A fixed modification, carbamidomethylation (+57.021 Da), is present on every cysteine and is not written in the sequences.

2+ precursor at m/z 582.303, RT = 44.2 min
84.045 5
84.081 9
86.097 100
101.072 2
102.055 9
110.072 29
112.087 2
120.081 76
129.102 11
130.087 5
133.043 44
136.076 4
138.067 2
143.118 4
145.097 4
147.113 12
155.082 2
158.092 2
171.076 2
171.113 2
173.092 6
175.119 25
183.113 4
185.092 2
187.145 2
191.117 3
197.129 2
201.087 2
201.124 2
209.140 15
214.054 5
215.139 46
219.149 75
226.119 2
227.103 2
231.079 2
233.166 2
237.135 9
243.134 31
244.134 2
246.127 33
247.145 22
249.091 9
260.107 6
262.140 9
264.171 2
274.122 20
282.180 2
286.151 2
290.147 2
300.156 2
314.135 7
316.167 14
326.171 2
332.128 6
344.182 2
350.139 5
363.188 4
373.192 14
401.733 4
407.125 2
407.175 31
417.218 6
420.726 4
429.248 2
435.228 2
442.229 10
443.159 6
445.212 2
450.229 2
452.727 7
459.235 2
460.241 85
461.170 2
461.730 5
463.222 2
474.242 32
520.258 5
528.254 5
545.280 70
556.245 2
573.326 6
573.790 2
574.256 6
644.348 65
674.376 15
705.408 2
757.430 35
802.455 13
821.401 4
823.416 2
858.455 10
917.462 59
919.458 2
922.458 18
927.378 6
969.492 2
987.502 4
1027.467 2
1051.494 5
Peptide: FVCLVAGNQR (confidence 0.99)
Modifications: only the fixed ones; Explained intensity: 59%; Source protein: Uncharacterized protein (Pden_2171, A1B419); Protein positions: 62-71; Measured neutral mass: 1162.591 Da
Fragment assignments: 84.045 Imm-Q-NH3, 86.097 Imm-L/I, 101.072 Imm-Q, 112.087 Imm-R-NH3, 120.081 Imm-F, 133.043 Imm-C(cam), 143.118 internal VA-CO, 158.092 y(1)-NH3, 171.113 internal VA, 175.119 y(1), 219.149 a(2), 246.127 internal CL-CO, 247.145 b(2), 260.107 internal VC, 274.122 internal CL, 286.151 y(2)-NH3, 373.192 internal VCL, 407.175 b(3), 417.218 y(3), 459.235 y(8)++, 474.242 y(4), 520.258 b(4), 528.254 y(5)-NH3, 545.280 y(5), 573.790 precursor-NH3++, 644.348 y(6), 757.430 y(7), 917.462 y(8)
Likely also present: IETM[Oxidation]TIPTDK, 2+, precursor 582.79. Ions: 147.113 y(1), 243.134 b(2), 262.140 y(2), 344.182 b(3), 363.188 y(3), 460.241 y(4), 573.326 y(5), 674.376 y(6), 922.458 y(8), 1051.494 y(9)

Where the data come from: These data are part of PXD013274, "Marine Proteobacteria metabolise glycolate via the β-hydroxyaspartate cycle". The sample under study is from Paracoccus denitrificans PD1222. Conditions of this sample: strain: PD1222; material: cells; time: mid-exponential phase; extract: SDS lysate, tryptic peptides (SP3). Peptides were produced with trypsin as the protease. Source instrument: Q Exactive.